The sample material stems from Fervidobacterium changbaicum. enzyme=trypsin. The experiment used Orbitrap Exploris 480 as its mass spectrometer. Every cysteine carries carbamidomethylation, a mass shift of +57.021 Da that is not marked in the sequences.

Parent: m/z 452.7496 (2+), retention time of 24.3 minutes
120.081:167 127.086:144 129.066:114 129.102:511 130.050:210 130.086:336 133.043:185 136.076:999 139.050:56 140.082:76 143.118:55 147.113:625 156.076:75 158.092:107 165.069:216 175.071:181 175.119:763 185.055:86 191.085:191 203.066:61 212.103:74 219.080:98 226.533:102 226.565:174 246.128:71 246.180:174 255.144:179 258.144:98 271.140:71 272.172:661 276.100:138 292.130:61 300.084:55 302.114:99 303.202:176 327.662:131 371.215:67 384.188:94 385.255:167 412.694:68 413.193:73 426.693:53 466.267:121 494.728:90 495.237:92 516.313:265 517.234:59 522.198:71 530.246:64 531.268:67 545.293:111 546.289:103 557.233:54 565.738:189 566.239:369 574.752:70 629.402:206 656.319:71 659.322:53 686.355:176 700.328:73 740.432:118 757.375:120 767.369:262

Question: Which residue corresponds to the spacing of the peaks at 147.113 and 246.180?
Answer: The distance between the peaks is 99.067, which fits the residue mass of valine (V), 99.068.

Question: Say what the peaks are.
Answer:
* 147.113 = y1 +K
* 246.180 = y2 +V
* 516.313 = y5 +GNV
* 629.402 = y6 +L
* 276.100 = b2 +M(ox)Q
* 659.322 = b6
* 129.102 = y1-H2O
* 130.086 = y1-NH3
* 740.432 = y7-NH3
* 212.103 = b2-CH4SO

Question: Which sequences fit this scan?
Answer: {"M(ox)QLGNVVK": "almost certain"}

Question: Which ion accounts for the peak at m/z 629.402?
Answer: The ion at m/z 629.402 is y6, corresponding to the last 6 residues (LGNVVK), charge 1+.

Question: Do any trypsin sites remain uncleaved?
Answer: Missed sites: 0.

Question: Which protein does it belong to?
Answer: DNA-binding response regulator (CBS1_08385, A0ABX5QTY5), residues 124 to 131.

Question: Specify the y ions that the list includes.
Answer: y1, y2, y5 and y6.